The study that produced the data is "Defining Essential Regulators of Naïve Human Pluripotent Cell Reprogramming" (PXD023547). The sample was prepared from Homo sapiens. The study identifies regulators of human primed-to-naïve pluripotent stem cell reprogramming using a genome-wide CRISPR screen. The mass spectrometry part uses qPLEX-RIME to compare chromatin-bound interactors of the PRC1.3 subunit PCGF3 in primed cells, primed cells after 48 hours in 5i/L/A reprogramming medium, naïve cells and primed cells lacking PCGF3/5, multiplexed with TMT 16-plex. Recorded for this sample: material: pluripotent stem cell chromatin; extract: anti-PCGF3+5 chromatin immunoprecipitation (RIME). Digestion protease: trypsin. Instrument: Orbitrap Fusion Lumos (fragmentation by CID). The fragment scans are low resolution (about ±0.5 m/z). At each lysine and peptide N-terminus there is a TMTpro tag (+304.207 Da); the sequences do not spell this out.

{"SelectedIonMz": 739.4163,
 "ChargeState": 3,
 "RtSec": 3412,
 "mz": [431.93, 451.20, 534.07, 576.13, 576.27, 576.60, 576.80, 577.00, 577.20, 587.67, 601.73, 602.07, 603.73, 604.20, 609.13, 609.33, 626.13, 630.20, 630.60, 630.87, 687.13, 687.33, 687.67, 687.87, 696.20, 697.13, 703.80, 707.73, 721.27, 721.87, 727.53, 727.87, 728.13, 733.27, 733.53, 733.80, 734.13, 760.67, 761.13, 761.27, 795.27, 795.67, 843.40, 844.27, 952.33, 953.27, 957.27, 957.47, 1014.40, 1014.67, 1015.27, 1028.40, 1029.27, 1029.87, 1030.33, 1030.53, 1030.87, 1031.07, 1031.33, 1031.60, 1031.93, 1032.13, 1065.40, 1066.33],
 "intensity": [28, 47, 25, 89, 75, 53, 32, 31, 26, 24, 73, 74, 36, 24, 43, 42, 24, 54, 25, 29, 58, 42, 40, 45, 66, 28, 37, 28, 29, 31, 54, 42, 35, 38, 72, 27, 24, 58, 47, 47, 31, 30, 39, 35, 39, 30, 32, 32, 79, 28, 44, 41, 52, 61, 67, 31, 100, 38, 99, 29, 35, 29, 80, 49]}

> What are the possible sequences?
1. ATGISFAIHGNFSGTK (confident, 99%)

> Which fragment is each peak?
[(451.20, "y1"), (534.07, "b3"), (576.13, "y8^2"), (601.73, "b9^2"), (609.13, "y3"), (630.20, "b10^2"), (687.13, "b11^2"), (696.20, "y4"), (697.13, "y4+i"), (733.53, "precursor-H2O^3"), (760.67, "b12^2"), (843.40, "y5"), (952.33, "b7"), (953.27, "b7+i"), (957.47, "y6"), (1014.40, "y7"), (1065.40, "b8"), (1066.33, "b8+i")]

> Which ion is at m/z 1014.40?
Ion: y7. m/z: 1014.40. Corresponds to the last 7 residues (GNFSGTK), charge 1+.

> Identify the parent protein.
Splicing factor 3B subunit 3 (SF3B3, Q15393), residues 11 to 26.

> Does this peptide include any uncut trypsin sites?
Zero.

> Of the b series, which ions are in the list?
b3, b7, b8, b9, b10, b11 and b12.